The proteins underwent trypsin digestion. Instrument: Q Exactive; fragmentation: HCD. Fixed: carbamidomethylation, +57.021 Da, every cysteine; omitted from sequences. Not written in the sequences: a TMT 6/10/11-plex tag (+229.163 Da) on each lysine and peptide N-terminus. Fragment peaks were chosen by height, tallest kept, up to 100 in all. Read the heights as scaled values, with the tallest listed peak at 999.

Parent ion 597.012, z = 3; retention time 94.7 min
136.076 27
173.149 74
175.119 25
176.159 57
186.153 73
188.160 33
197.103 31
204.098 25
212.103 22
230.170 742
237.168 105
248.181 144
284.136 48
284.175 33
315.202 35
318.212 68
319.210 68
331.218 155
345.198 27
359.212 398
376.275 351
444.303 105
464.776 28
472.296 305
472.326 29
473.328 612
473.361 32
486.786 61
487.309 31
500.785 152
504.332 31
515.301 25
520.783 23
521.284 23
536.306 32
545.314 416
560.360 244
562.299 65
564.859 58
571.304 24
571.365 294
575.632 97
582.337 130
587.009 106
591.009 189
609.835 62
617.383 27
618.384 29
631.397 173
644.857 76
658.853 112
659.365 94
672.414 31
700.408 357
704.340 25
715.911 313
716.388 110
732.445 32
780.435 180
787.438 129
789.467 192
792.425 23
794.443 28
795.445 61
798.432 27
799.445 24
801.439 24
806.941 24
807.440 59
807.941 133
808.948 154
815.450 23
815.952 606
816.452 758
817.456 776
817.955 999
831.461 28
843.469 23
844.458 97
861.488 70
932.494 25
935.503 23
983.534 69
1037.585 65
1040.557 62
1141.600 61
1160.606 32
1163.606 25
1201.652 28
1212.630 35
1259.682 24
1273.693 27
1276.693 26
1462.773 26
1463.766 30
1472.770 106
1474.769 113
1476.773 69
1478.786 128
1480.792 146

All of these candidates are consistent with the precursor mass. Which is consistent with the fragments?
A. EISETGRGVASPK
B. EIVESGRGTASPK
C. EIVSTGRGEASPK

Option B: EIVESGRGTASPK. Ion matches (b and y): 10 for A, 19 for B and 16 for C.

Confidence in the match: 99%
Fragment ions: 230.170 -> whole tag; 473.328 -> y2; 545.314 -> y9 2+; 359.212 -> b1; 700.408 -> b4; 376.275 -> y1; 715.911 -> y12 2+; 472.296 -> b2; 571.365 -> b3; 560.360 -> y3; 789.467 -> y6; 591.009 -> precursor-H2O 3+; 631.397 -> y4; 331.218 -> a1; 500.785 -> b7 2+; 787.438 -> b5; 658.853 -> b11 2+; 237.168 -> y2 2+; 444.303 -> a2; 844.458 -> b6; 659.365 -> y11 2+; 983.534 -> b7-NH3; 609.835 -> y10 2+; 1040.557 -> b8-NH3; 1141.600 -> b9-NH3; 1212.630 -> b10-NH3; 732.445 -> y5; 536.306 -> y9-H2O 2+; 672.414 -> a4; 464.776 -> y7-NH3 2+; 571.304 -> b9-NH3 2+; 521.284 -> b8-NH3 2+ isotope; 520.783 -> b8-NH3 2+